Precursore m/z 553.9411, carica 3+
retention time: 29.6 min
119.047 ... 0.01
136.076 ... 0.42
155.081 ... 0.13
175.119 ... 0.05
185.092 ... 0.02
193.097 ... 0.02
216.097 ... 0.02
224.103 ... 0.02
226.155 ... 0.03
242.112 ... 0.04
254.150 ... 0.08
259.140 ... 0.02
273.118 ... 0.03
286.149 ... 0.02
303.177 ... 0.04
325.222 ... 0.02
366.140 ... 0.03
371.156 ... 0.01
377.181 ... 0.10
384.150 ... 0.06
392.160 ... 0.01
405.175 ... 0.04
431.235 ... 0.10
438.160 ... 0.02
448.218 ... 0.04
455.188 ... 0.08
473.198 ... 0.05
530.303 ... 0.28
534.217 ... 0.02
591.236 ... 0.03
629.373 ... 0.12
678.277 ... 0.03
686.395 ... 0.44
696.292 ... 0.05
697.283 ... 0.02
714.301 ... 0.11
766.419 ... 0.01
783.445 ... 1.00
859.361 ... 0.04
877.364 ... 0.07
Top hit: EGSQAPSGYPGVVQQR
ID confidence: 99%
Lower-ranked matches: n/a
PTMs: none; Molecular formula: C70H110N22O25; Calculated mass: 1658.8012 Da; Backbone bonds with an ion: 9 of 15; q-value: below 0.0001; Species: Sordaria macrospora; Precursor neutral mass: 1658.801 Da; Order not shown by the fragments: E1-A5, P6-G8
Peak identities:
175.119 → y(1)
303.177 → y(2)
431.235 → y(3)
530.303 → y(4)
629.373 → y(5)
686.395 → y(6)
783.445 → y(7)
473.198 → b(5)
714.301 → b(8)
877.364 → b(9)
286.149 → y(2)-NH3
766.419 → y(7)-NH3
384.150 → b(4)-H2O
455.188 → b(5)-H2O
696.292 → b(8)-H2O
697.283 → b(8)-NH3
859.361 → b(9)-H2O
155.081 → int. PG
185.092 → int. PS
216.097 → int. SQ
224.103 → int. PSG-H2O
242.112 → int. PSG
254.150 → int. PGV
273.118 → int. GSQ
405.175 → int. PSGY
136.076 → immonium Y

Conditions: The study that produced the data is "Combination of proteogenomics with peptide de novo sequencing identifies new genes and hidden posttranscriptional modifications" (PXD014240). Organism of origin: Sordaria macrospora. Sample details: strain: R19027 (wild type); genotype: wild type; genome: PRJNA391581; material: mycelium; time: 7 days; medium: BMM liquid medium; method: trypsin digestion, pH 8. Protein cleavage by trypsin.